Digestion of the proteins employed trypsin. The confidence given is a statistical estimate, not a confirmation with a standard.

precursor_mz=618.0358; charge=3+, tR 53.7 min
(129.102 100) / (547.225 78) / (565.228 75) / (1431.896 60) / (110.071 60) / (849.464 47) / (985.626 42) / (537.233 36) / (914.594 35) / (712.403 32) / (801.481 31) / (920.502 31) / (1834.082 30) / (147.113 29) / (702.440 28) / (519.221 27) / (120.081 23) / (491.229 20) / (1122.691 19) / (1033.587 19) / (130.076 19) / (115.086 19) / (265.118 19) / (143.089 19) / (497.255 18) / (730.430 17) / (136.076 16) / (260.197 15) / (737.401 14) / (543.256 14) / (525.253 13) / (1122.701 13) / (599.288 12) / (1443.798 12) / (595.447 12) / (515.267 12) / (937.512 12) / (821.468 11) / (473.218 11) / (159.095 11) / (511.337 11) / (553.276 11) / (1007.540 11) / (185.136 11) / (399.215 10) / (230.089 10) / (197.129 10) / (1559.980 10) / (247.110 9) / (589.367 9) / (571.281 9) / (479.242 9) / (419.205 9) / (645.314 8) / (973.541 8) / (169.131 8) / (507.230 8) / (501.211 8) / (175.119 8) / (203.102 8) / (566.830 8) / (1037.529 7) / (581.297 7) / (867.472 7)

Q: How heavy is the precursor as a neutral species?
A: 1851.086 Da, where the mass equals 3 times (m/z − 1.00728).

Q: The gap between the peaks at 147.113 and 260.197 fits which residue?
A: They sit 113.084 apart, and that matches leucine or isoleucine (L/I) (residue mass 113.084).

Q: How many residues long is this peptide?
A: Number of residues: 16.

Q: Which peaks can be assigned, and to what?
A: 147.11 (y1 +K), 260.20 (y2 +L), 702.44 (y6), 914.59 (y8 +LV), 985.63 (y9 +A), 1122.69 (y10 +H), 1431.90 (y13 +PVL), 1559.98 (y14 +K), 867.47 (b7), 129.10 (y1-H2O), 712.40 (b6-H2O), 849.46 (b7-H2O), 920.50 (b8-H2O), 1033.59 (b9-H2O), 566.83 (b10-H2O++), 265.12 (a2), 110.07 (immonium H), 136.08 (immonium Y)

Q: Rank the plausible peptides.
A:
#1 EYKPVLHALVLESLLK (prob. 99%)

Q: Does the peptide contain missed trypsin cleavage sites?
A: No, none.

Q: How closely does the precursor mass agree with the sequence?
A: The m/z should be 618.0363 in theory, so the error is -0.8 ppm.